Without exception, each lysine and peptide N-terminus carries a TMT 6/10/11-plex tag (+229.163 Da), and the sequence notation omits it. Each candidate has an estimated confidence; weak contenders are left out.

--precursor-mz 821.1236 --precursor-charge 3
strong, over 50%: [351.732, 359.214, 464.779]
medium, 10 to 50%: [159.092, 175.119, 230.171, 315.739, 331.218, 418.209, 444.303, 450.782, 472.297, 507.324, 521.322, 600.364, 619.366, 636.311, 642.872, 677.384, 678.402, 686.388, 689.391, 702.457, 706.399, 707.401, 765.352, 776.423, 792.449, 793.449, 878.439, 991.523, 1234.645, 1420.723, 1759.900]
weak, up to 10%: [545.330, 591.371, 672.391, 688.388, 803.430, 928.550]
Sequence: KDPELWGSVLLESNPYR
Probability: 99%
Modified residues: only the fixed ones
Monoisotopic mass: 2460.3419 Da
Explained intensity: 53%
Source protein: Clathrin heavy chain 1 (CLTC, Q00610)
Residues: 951-967
Taxon: Homo sapiens
Neutral mass: 2460.349 Da
Order taken from the database: K1-D2, P3-E4, S13-Y16
Ion assignments:
- imm W, 159.092
- y1, 175.119
- cleaved tag, 230.171
- b2²⁺, 351.732
- y3-NH3, 418.209
- b4²⁺, 464.779
- b5²⁺, 521.322
- y5, 636.311
- b7²⁺, 642.872
- b8-H2O²⁺, 677.384
- b8²⁺, 686.388
- b2, 702.457
- y6, 765.352
- y7, 878.439
- b4, 928.550
- y8, 991.523
- y11, 1234.645
- y12, 1420.723
- y15, 1759.900

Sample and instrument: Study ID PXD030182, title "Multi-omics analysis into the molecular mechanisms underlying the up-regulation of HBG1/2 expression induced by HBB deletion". The sample was taken from Homo sapiens. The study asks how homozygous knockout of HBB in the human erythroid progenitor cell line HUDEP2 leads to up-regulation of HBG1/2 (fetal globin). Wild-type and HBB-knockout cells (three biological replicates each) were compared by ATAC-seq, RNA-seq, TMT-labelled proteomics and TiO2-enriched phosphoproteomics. The sample: strain: HUDEP2; material: cells; mixed conditions: wild type and HBB knockout. The peptides come from proteins digested with trypsin. The instrument was LTQ Orbitrap, and the fragmentation method was HCD.